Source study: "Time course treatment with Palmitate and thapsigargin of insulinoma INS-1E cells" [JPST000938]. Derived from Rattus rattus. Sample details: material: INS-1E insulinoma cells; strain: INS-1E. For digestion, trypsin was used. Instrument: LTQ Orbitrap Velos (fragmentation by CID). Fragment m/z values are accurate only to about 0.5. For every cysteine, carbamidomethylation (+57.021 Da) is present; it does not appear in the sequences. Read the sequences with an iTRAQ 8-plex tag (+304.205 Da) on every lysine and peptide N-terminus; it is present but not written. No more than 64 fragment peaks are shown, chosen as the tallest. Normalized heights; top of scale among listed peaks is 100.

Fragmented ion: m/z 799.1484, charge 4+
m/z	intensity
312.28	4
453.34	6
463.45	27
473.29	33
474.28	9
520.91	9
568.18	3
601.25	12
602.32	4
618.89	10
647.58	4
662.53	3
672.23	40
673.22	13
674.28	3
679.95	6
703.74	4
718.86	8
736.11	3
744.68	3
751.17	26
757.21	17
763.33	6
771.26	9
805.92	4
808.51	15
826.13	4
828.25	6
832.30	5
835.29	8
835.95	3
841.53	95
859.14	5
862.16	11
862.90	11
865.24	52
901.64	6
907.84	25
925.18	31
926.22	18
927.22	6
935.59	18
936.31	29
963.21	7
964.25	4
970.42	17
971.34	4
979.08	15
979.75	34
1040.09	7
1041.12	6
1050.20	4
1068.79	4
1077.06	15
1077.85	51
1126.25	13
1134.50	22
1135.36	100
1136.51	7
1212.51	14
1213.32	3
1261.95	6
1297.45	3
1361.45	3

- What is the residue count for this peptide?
  Length: 27 residues.

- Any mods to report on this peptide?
  Yes, this peptide carries oxidation on M14.

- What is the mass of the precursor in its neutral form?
  The expression (m/z − 1.00728) × 4 evaluates to 3192.564 Da.

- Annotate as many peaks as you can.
  463.45 -> y9++ | 473.29 -> y4 | 474.28 -> y4 isotope | 520.91 -> y10++ | 601.25 -> y5 | 602.32 -> y5 isotope | 618.89 -> y12++ | 662.53 -> y13++ | 672.23 -> y6 | 673.22 -> y6 isotope | 736.11 -> y14++ | 771.26 -> y7 | 828.25 -> y8 | 862.16 -> b13++ | 925.18 -> y9 | 926.22 -> y9 isotope | 936.31 -> b14++ | 970.42 -> b15-H2O++ | 979.75 -> b15++ | 1077.85 -> b17++ | 1126.25 -> b18-H2O++ | 1135.36 -> b18++ | 1212.51 -> b20++ | 1361.45 -> b23++

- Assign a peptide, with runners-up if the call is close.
  1. ELLTSDSPPHNDIM[Oxidation]SPVDPGVAQPNSR (99%)